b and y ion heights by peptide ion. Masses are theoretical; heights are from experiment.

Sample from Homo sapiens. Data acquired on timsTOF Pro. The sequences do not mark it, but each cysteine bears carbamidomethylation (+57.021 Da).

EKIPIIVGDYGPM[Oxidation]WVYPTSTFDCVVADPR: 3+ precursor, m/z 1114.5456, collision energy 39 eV
272.172	60	y2
371.229	67	b3
387.199	49	y3
458.236	49	y4
468.282	19	b4
557.304	35	y5
633.793	25	y11++
656.373	76	y6
694.450	23	b6
715.373	49	b13++
732.843	74	y13++
793.518	20	b7
808.413	100	b14++
814.375	53	y14++
857.947	58	b15++
931.430	46	y8
939.479	77	b16++
1038.529	47	b18++
1078.499	9	y9
1107.503	32	y19++
1132.569	28	b20++
1179.546	83	y10
1266.578	19	y11
1324.593	44	y23++
1464.679	30	y13
1535.732	77	b27++

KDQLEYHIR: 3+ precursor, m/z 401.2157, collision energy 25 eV
213.135	55	y3++
288.203	55	y2
372.188	32	b3
415.730	6	y6++
425.262	82	y3
485.272	19	b4
588.325	49	y4
614.314	49	b5
717.368	100	y5
830.452	29	y6

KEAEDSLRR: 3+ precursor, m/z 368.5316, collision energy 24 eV
266.172	92	y4++
323.685	100	y5++
388.206	87	y6++
423.725	74	y7++
444.304	47	y3
458.225	20	b4
488.246	45	y8++
531.336	33	y4
573.251	54	b5
646.363	57	y5
775.406	9	y6

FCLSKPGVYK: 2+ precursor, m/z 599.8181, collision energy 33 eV
308.106	7	b2
310.176	16	y2
409.245	8	y3
421.190	9	b3
508.222	14	b4
563.319	100	y5
691.414	48	y6
778.446	31	y7
790.392	14	b7
889.460	18	b8
891.530	31	y8
1051.560	11	y9
1052.523	19	b9

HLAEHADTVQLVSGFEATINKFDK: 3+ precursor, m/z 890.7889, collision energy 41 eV
251.150	23	b2
387.680	26	b7++
438.204	21	b8++
487.738	19	b9++
537.303	18	y4
551.767	100	b10++
588.289	14	b5
608.309	19	b11++
651.346	15	y5
657.844	28	b12++
659.326	13	b6
678.843	30	y12++
701.360	8	b13++
729.870	22	b14++
764.430	16	y6
774.353	10	b7
803.405	26	b15++
865.478	8	y7
867.926	13	b16++
875.401	9	b8
936.515	15	y8
949.007	15	y17++
953.968	4	b18++
974.469	23	b9
1042.039	22	y19++
1065.557	11	y9
1102.528	9	b10
1110.568	24	y20++
1205.114	17	b22++
1210.608	14	y22++
1212.626	7	y10
1215.612	3	b11
1267.150	18	y23++
1269.647	3	y11
1356.679	21	y12
1401.712	16	b13

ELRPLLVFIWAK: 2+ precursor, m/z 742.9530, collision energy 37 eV
218.150	100	y2
399.235	47	b3
404.229	89	y3
664.382	78	y5
722.456	39	b6
763.450	17	y6
821.524	23	b7
968.593	74	b8
1081.677	66	b9
1086.671	52	y9
1267.756	30	b10
1338.793	40	b11

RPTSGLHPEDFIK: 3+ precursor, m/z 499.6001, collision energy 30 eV
260.197	20	y2
355.209	10	b3
374.697	20	y6++
375.206	32	b7++
407.265	23	y3
443.227	22	y7++
488.254	39	b9++
499.262	33	b5
499.769	37	y8++
522.292	28	y4
528.280	18	y9++
545.767	66	b10++
612.346	97	b6
619.302	39	b11++
651.335	30	y5
748.388	51	y6
749.405	100	b7
885.446	19	y7
1090.528	8	b10
1142.584	18	y10
1237.596	18	b11

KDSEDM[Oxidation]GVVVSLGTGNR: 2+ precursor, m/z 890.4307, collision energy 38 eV
331.161	46	b3
346.183	100	y3
447.231	18	y4
460.204	50	b4
504.252	62	y5
575.231	66	b5
617.337	52	y6
704.369	62	y7
722.266	52	b6
779.288	36	b7
803.437	42	y8
878.356	40	b8
902.505	46	y9
977.424	65	b9
1001.574	31	y10
1058.595	34	y11
1076.493	54	b10
1163.525	8	b11
1205.631	20	y12
1276.609	27	b12

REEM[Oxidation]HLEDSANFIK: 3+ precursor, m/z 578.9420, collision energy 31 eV
260.197	43	y2
286.151	34	b2
350.148	39	b5++
406.690	4	b6++
407.265	27	y3
415.194	41	b3
471.211	25	b7++
521.308	11	y4
528.724	29	b8++
562.229	20	b4
572.240	42	b9++
587.299	25	y10++
592.345	12	y5
607.759	100	b10++
664.780	43	b11++
679.377	19	y6
699.288	21	b5
738.315	18	b12++
794.404	21	y7
812.372	6	b6
923.447	29	y8
941.415	20	b7
1036.531	22	y9
1056.442	11	b8

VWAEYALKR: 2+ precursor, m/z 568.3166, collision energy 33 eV
286.155	53	b2
303.214	5	y2
357.192	37	b3
416.298	17	y3
486.235	15	b4
487.335	25	y4
650.398	78	y5
779.441	47	y6
833.419	14	b7
850.478	100	y7
1036.557	23	y8

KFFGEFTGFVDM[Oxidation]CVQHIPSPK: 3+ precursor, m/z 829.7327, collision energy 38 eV
244.166	82	y2
276.171	88	b2
423.239	43	b3
428.250	21	y4
480.261	100	b4
533.279	44	y9++
541.334	24	y5
606.797	52	y10++
609.303	46	b5
664.310	46	y11++
678.393	75	y6
806.452	18	y7
815.889	25	y14++
905.520	46	y8
914.441	23	b8
973.932	9	b16++
1030.474	75	b17++
1032.979	20	y18++
1061.509	20	b9
1065.551	30	y9
1106.514	21	y19++
1122.516	65	b19++
1180.048	44	y20++
1275.604	42	b11
1327.613	21	y11

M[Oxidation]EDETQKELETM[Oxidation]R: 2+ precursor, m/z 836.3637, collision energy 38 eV
423.202	34	y3
665.329	86	y5
794.371	33	y6
922.466	44	y7
1050.525	66	y8
1151.573	100	y9

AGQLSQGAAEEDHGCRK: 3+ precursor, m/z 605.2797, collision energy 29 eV
257.124	47	b3
370.208	12	b4
451.201	37	y7++
457.241	23	b5
515.722	27	y8++
520.266	15	y4
586.759	37	y10++
615.270	37	y11++
642.321	27	b7
657.325	52	y5
679.299	36	y12++
722.815	100	y13++
772.352	19	y6
779.357	26	y14++
901.394	19	y7
1030.437	31	y8
1101.474	5	y9
1357.591	14	y12